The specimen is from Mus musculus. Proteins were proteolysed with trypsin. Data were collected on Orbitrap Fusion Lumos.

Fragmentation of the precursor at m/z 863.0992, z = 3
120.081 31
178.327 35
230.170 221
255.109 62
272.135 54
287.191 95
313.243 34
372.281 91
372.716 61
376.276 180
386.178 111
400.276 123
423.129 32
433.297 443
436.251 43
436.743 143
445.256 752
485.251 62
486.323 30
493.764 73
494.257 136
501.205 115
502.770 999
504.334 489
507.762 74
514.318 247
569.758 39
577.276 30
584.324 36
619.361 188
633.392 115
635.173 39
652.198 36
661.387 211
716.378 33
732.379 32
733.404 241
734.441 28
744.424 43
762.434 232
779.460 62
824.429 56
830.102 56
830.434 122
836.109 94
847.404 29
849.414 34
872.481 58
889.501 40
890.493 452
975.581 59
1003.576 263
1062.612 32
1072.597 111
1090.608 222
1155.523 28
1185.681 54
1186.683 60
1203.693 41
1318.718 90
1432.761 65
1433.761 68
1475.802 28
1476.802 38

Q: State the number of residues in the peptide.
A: Its length is 19 residues.

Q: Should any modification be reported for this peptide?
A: Yes. Modification list: a TMT 6/10/11-plex tag on the N-terminus, trioxidation on C12 and a TMT 6/10/11-plex tag on K19.

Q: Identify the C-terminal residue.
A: Lysine (K).

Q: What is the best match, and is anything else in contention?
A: [+229.1629]-GINFTQLSIDNC[+47.9847]DRNDAGK[+229.1629]
ID confidence: very likely

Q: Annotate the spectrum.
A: 376.28 -> y1+ | 433.30 -> y2+ | 504.33 -> y3+ | 619.36 -> y4+ | 733.40 -> y5+ | 889.50 -> y6+ | 445.26 -> y6++ | 502.77 -> y7++ | 1155.52 -> y8+ | 287.19 -> b1+ | 400.28 -> b2+ | 514.32 -> b3+ | 661.39 -> b4+ | 762.43 -> b5+ | 890.49 -> b6+ | 1003.58 -> b7+ | 1090.61 -> b8+ | 1203.69 -> b9+ | 1318.72 -> b10+ | 1432.76 -> b11+ | 716.38 -> y5-NH3+ | 436.25 -> y6-H2O++ | 436.74 -> y6-NH3++ | 493.76 -> y7-H2O++ | 494.26 -> y7-NH3++ | 569.76 -> y8-NH3++ | 744.42 -> b5-H2O+ | 872.48 -> b6-H2O+ | 1072.60 -> b8-H2O+ | 1185.68 -> b9-H2O+ | 372.28 -> a2+ | 486.32 -> a3+ | 633.39 -> a4+ | 734.44 -> a5+ | 975.58 -> a7+ | 1062.61 -> a8+ | 272.14 -> int(DR) | 386.18 -> int(DRN) | 423.13 -> int(C[+47.9847]DR) | 501.21 -> int(DRND) | 120.08 -> immonium F | 230.17 -> intact tag | 1186.68 -> b9-H2O+ isotope | 1433.76 -> b11+ isotope

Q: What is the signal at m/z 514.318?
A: m/z 514.318 corresponds to b3+, i.e. the first 3 residues (GIN), charge 1+.

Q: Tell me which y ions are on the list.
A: y1, y2, y3, y4, y5, y6, y7 and y8.

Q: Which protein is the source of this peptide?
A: Titin (Ttn, A2ASS6), residues 25863 to 25881.

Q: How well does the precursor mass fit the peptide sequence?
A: Calculation gives m/z 863.0989, hence an error of +0.3 ppm.